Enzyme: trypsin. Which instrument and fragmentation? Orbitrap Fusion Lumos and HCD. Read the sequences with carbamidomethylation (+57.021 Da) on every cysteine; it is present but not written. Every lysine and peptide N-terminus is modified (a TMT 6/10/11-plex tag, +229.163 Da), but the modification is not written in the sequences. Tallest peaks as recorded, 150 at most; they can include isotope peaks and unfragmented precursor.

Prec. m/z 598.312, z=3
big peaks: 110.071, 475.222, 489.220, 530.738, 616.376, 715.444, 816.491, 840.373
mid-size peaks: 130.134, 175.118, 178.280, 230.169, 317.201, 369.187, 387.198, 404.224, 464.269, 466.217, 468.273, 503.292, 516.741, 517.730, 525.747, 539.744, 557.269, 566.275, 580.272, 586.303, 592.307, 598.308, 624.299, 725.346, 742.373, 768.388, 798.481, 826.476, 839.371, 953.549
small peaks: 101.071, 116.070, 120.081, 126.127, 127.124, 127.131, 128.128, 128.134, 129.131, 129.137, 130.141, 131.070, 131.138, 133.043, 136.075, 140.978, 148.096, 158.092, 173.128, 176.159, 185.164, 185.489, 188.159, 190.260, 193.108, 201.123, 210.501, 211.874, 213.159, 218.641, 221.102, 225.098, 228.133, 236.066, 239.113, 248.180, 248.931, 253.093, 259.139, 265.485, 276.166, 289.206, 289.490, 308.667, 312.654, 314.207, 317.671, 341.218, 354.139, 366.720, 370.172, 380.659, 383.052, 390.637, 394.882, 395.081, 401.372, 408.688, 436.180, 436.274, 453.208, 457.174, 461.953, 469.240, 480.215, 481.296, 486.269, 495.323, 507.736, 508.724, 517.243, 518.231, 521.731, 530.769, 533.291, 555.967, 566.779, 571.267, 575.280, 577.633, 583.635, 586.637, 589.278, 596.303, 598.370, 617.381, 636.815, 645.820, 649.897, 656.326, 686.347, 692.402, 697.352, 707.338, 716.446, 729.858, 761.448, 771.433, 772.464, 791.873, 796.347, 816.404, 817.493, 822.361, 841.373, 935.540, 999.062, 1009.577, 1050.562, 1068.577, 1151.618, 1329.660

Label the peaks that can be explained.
{"175.118": "y1 +R", "276.166": "y2 +T", "404.224": "y3 +Q", "503.292": "y4 +V", "616.376": "y5 +L", "715.444": "y6 +V", "816.491": "y7 +T", "953.549": "y8 +H", "1068.577": "y9 +D", "1329.660": "y11 +CT", "317.201": "b1 +S", "464.269": "b2 +F", "624.299": "b3 +C", "725.346": "b4 +T", "840.373": "b5 +D", "489.220": "b6++ +H", "539.744": "b7++ +T", "589.278": "b8++ +V", "645.820": "b9++ +L", "158.092": "y1-NH3", "259.139": "y2-NH3", "387.198": "y3-NH3", "486.269": "y4-NH3", "798.481": "y7-H2O", "935.540": "y8-H2O", "468.273": "y8-H2O++", "1050.562": "y9-H2O", "1151.618": "y10-H2O", "656.326": "y11-H2O++", "729.858": "y12-H2O++", "707.338": "b4-H2O", "822.361": "b5-H2O", "480.215": "b6-H2O++", "530.738": "b7-H2O++", "580.272": "b8-H2O++", "636.815": "b9-H2O++", "686.347": "b10-H2O++", "289.206": "a1", "436.274": "a2", "596.303": "a3", "697.352": "a4", "592.307": "parent-H2O+++", "598.308": "parent+++", "173.128": "internal TV-CO", "185.164": "internal VL-CO", "201.123": "internal TV", "213.159": "internal VL", "221.102": "internal HT-H2O", "225.098": "internal DH-CO", "228.133": "internal VQ", "239.113": "internal HT", "253.093": "internal DH", "314.207": "internal TVL", "341.218": "internal LVQ", "354.139": "internal TDH", "453.208": "internal DHTV", "101.071": "imm Q", "110.071": "imm H", "120.081": "imm F", "133.043": "imm C(cam)", "230.169": "whole tag", "126.127": "reporter ion", "127.124": "reporter ion", "127.131": "reporter ion", "128.128": "reporter ion", "128.134": "reporter ion", "129.131": "reporter ion", "129.137": "reporter ion", "130.134": "reporter ion", "130.141": "reporter ion", "131.138": "reporter ion", "617.381": "y5 iso1", "716.446": "y6 iso1", "817.493": "y7 iso1", "841.373": "b5 iso1"}

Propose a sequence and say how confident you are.
1) SFCTDHTVLVQTR | near certain